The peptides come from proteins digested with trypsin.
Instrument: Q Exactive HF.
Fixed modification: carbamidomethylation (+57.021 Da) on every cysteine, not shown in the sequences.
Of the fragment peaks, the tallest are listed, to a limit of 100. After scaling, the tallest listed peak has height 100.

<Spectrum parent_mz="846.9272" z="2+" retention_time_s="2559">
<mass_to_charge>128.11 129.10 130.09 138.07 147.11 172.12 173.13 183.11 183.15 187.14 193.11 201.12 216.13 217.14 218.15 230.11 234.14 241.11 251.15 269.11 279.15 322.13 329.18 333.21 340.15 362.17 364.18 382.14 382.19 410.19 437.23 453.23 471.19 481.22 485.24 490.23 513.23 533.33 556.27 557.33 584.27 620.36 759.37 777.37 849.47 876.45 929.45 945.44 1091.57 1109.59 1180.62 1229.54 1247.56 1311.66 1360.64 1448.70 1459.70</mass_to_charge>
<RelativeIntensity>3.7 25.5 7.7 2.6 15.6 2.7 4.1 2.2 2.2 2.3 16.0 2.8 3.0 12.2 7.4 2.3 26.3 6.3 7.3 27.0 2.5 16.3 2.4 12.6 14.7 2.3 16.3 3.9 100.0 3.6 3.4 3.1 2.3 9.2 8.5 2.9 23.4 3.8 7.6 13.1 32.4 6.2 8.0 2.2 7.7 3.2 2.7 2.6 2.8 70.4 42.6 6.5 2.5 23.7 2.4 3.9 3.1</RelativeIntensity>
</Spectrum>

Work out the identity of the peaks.
147.11 [y1], 234.14 [y2], 333.21 [y3], 533.33 [y5], 620.36 [y6], 849.47 [y8], 1109.59 [y10], 1180.62 [y11], 1311.66 [y12], 382.19 [b3], 513.23 [b4], 584.27 [b5], 945.44 [b8], 1247.56 [b11], 1360.64 [b12], 1459.70 [b13], 129.10 [y1-H2O], 130.09 [y1-NH3], 216.13 [y2-H2O], 1091.57 [y10-H2O], 364.18 [b3-H2O], 1229.54 [b11-H2O], 217.14 [a2], 485.24 [a4], 556.27 [a5], 173.13 [int SI-CO], 183.11 [int SI-H2O], 201.12 [int SI], 241.11 [int HM-CO], 251.15 [int IH], 269.11 [int HM], 340.15 [int HMA], 453.23 [int IHMA], 490.23 [int PYTQ]

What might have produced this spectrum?
- MIHMAPYTQSSIVSK 0.99

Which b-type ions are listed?
b3, b4, b5, b8, b11, b12 and b13.

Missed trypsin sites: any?
Zero missed sites.

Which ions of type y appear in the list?
y1, y2, y3, y5, y6, y8, y10, y11 and y12.

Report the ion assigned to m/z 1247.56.
Peak at m/z 1247.56, assigned b11: the first 11 residues (MIHMAPYTQSS), charge 1+.